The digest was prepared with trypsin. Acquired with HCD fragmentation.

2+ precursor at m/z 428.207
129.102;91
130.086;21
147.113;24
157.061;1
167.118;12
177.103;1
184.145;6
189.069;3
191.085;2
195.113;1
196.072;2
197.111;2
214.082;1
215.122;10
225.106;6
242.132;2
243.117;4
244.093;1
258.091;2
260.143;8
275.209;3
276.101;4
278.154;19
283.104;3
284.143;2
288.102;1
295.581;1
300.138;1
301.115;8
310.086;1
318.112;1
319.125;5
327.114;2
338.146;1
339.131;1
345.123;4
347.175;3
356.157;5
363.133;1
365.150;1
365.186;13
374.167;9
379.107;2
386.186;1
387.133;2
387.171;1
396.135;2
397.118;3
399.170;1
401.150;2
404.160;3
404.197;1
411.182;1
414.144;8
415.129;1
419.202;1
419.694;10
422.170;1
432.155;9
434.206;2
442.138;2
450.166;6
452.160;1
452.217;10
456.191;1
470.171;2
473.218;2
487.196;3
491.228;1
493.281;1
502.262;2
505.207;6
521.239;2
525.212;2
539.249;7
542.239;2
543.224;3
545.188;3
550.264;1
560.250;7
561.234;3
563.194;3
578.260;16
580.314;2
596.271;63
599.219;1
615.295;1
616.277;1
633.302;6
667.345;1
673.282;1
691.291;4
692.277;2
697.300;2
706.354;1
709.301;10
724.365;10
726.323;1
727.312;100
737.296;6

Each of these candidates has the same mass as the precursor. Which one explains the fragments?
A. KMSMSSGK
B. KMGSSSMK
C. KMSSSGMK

B, namely KMGSSSMK. Matches (b and y ions) = 6 for A, 12 for B and 10 for C.

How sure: almost certain
Matched peaks:
y_1+: 147.113
y_2+: 278.154
y_3+: 365.186
y_4+: 452.217
y_5+: 539.249
y_6+: 596.271
y_7+: 727.312
b_2+: 260.143
b_4+: 404.197
b_5+: 491.228
b_6+: 578.260
b_7+: 709.301
y_1-H2O+: 129.102
y_1-NH3+: 130.086
y_3-H2O+: 347.175
y_4-H2O+: 434.206
y_5-H2O+: 521.239
b_2-H2O+: 242.132
b_2-NH3+: 243.117
b_3-NH3+: 300.138
b_4-H2O+: 386.186
b_4-NH3+: 387.171
b_5-H2O+: 473.218
b_6-H2O+: 560.250
b_6-NH3+: 561.234
b_7-H2O+: 691.291
b_7-NH3+: 692.277
a_6+: 550.264
parent-H2O++: 419.202
parent-NH3++: 419.694
internal-MG: 189.069
internal-MGS-H2O: 258.091
internal-MGS: 276.101
internal-GSSS: 319.125
internal-MGSS: 363.133